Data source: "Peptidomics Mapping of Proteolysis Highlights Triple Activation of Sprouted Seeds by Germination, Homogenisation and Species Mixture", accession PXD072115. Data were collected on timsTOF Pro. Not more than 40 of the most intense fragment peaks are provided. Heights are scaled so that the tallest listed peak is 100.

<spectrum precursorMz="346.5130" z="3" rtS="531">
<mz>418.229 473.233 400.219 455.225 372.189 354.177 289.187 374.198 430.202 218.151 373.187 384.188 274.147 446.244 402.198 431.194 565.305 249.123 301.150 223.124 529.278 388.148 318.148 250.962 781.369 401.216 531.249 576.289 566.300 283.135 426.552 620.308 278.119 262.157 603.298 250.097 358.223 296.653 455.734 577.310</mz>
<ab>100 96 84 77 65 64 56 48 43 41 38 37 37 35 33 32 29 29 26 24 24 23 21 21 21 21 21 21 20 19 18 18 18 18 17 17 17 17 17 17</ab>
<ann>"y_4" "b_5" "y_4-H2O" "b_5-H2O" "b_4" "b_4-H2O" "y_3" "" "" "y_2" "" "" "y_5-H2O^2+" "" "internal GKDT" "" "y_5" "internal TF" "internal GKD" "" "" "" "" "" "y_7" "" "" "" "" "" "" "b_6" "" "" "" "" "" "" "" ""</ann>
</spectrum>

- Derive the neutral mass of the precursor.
  The neutral mass is 1036.517 Da, from (m/z − 1.00728) × 3.

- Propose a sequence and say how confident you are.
  AGKDTFEAAK (confidence 99%)

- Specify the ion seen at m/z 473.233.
  Peak m/z 473.233 -> b_5: the first 5 residues (AGKDT), charge 1+.

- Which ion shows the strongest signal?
  The ion at m/z 418.229 is y_4, corresponding to the last 4 residues (EAAK), charge 1+.

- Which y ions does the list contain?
  y2, y3, y4, y5 and y7.